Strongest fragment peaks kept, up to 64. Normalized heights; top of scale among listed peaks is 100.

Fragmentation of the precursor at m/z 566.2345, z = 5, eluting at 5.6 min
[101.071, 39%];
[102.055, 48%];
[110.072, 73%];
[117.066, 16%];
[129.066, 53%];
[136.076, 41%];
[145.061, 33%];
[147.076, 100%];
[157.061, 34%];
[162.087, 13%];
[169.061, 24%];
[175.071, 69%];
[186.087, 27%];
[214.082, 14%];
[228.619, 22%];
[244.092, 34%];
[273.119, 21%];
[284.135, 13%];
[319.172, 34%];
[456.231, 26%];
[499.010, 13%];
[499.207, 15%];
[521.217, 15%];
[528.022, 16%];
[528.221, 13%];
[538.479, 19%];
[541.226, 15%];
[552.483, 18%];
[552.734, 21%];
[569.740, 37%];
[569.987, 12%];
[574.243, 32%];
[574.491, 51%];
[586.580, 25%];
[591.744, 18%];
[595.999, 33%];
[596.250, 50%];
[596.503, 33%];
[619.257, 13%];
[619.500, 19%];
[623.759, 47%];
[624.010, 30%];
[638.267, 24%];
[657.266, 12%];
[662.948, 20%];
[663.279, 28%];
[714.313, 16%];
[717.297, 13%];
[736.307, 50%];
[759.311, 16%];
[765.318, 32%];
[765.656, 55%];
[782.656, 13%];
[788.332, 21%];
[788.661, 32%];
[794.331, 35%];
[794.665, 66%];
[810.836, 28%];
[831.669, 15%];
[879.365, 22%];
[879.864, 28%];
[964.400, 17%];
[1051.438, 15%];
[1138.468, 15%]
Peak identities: 319.172 y_3 +GSR, 456.231 y_4 +H, 228.619 y_4^2+, 714.313 y_6 +EQ[Deamidated], 964.400 y_8 +SY, 1051.438 y_9 +S, 1138.468 y_10 +S, 569.740 y_10^2+, 638.267 y_11^2+ +H, 810.836 y_16^2+, 879.365 y_17^2+ +H, 586.580 y_17^3+, 662.948 y_19^3+ +TQ, 717.297 y_20^3+ +Y, 736.307 y_21^3+ +G, 765.318 y_22^3+ +S, 794.331 y_23^3+ +S, 175.071 b_2 +SS, 284.135 y_5-H2O^2+, 157.061 b_2-H2O, 244.092 b_3-H2O, 623.759 b_13-H2O^2+, 879.864 b_19-H2O^2+, 147.076 a_2, 117.066 int. SG-CO, 145.061 int. SG, 186.087 int. GQ, 273.119 int. SGQ, 101.071 imm Q, 102.055 imm E, 110.072 imm H, 136.076 imm Y, 663.279 y_19^3+ isotope, 765.656 y_22^3+ isotope, 794.665 y_23^3+ isotope
Proposed peptide: SSSGQSSGYTQHGSGSGHSSSYEQ[Deamidated]HGSR - 99%
Modified residues: deamidation on Q24
Intensity explained: 65%
Backbone bonds with an ion: 15 of 27
Protein match: Hornerin (HRNR, Q86YZ3)
Position in protein: 936-963
Organism: Homo sapiens
Neutral mass: 2826.136 Da
Order not shown by the fragments: S3-Q5, T10-Q11, G13-G17, S21-Y22, E23-Q24, G26-R28

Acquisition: The sample was prepared from Homo sapiens. Sample details: method: Q Exactive, LC-MS/MS. Protein digestion was performed with trypsin. Fragmentation by HCD.